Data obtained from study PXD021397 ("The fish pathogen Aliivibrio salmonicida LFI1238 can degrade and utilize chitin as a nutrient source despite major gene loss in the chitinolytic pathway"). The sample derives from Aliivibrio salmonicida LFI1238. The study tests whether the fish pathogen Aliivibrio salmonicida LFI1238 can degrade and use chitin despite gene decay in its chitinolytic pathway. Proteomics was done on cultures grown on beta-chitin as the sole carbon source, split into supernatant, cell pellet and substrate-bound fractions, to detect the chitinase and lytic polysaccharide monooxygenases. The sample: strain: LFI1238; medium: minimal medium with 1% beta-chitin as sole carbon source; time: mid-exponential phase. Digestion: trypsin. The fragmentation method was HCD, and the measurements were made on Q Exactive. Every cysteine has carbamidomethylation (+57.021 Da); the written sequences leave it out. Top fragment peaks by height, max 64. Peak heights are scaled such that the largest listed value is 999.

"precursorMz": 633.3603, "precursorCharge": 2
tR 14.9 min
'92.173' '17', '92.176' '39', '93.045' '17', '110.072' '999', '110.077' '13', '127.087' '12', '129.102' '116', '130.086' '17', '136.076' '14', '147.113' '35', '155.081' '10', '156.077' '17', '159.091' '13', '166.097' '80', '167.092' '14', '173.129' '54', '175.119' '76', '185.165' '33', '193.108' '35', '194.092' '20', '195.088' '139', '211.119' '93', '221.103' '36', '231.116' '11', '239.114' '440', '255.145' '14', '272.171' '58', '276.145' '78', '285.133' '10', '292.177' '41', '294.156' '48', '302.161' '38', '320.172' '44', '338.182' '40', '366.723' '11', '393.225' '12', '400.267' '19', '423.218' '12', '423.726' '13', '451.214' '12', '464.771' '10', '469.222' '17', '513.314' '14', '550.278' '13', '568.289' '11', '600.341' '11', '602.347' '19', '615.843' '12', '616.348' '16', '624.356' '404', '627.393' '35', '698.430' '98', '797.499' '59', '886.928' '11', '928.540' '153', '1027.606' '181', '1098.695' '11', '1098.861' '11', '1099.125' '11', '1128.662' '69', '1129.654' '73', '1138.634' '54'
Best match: HTVMVANLKPR (99%)
Mods: none; Theoretical neutral mass: 1264.7074 Da; Matched intensity: 71%; Backbone bonds with an ion: 9 of 10; Organism: Aliivibrio salmonicida
Annotation: 110.072 (imm. H), 175.119 (y1), 211.119 (a2), 221.103 (b2-H2O), 231.116 (int VM), 239.114 (b2), 255.145 (y2-NH3), 272.171 (y2), 320.172 (b6++), 338.182 (b3), 400.267 (y3), 451.214 (b4-H2O), 464.771 (y8++), 469.222 (b4), 550.278 (b5-H2O), 568.289 (b5), 624.356 (prec-H2O++), 627.393 (y5), 698.430 (y6), 797.499 (y7), 928.540 (y8), 1027.606 (y9), 1128.662 (y10)